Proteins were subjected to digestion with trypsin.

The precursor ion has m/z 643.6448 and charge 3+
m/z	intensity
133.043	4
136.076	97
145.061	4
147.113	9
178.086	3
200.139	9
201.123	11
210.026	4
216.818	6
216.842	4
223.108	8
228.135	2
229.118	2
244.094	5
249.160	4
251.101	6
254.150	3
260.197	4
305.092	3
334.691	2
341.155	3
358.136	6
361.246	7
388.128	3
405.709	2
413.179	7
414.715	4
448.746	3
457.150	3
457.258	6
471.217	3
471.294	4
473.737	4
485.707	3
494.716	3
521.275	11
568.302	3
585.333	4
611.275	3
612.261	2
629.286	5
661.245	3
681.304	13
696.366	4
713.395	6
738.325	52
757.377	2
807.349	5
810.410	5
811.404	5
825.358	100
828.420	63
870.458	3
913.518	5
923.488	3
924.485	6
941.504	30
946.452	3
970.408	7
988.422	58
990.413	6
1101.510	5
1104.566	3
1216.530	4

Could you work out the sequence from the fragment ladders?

The precursor has m/z 643.6448 and charge 3+, which gives a neutral mass of 1927.913 Da.

Take water plus a proton (19.018) as the start and read the y series from the C-terminus:
y1 147.113: +128.095 = K
y2 260.197: +113.084 = L/I
y3 361.246: +101.049 = T
y4 521.275: +160.029 = C(+57.02)
y5 681.304: +160.029 = C(+57.02)
y6 738.325: +57.021 = G
y7 825.358: +87.033 = S
y8 988.422: +163.064 = Y
y9 1101.510: +113.088 = L/I
y10 1216.530: +115.020 = D
What is left from the last y ion to MH+: 712.39 = an open gap

b-ion series, N-terminus onward, starting at 1.007 (a proton):
b2 200.139: +199.132 = a gap that fits A + K (order open)
b(n) 471.294: +271.155 = an open gap
b(n) 585.333: +114.039 = N
b(n) 713.395: +128.062 = a gap that fits Q, or A + G (order open)
b(n) 828.420: +115.025 = D
b(n) 941.504: +113.084 = L/I
b(n) 1104.566: +163.062 = Y

That gives <199.132><271.155>N<128.062>DLYSGC[Carbamidomethyl]C[Carbamidomethyl]TLK; these steps do not settle the rest. Any L could be I.

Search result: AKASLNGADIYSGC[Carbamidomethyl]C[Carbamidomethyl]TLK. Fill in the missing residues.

The gap of 199.132 is AK, calculated 199.132.
The gap of 271.155 is ASL, calculated 271.153.
The gap of 128.062 is GA, calculated 128.059.
Peptide mass: 1927.913 Da (calculated).

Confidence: 99%
Peak assignments: 147.113 = y1 +K; 260.197 = y2 +L; 361.246 = y3 +T; 521.275 = y4 +C[Carbamidomethyl]; 681.304 = y5 +C[Carbamidomethyl]; 341.155 = y5(2+); 738.325 = y6 +G; 825.358 = y7 +S; 413.179 = y7(2+); 988.422 = y8 +Y; 494.716 = y8(2+); 1101.510 = y9 +I; 1216.530 = y10 +D; 200.139 = b2 +AK; 471.294 = b5 +ASL; 585.333 = b6 +N; 713.395 = b8 +GA; 828.420 = b9 +D; 414.715 = b9(2+); 941.504 = b10 +I; 1104.566 = b11 +Y; 807.349 = y7-18; 970.408 = y8-18; 485.707 = y8-18(2+); 254.150 = b3-17; 568.302 = b6-17; 696.366 = b8-17; 810.410 = b9-18; 405.709 = b9-18(2+); 923.488 = b10-18; 924.485 = b10-17; 145.061 = int SG; 201.123 = int SL; 223.108 = int YS-28; 228.135 = int LN; 229.118 = int DI; 244.094 = int GAD; 251.101 = int YS; 305.092 = int SGC[Carbamidomethyl]; 358.136 = int NGAD; 133.043 = imm(C(cam)); 136.076 = imm(Y)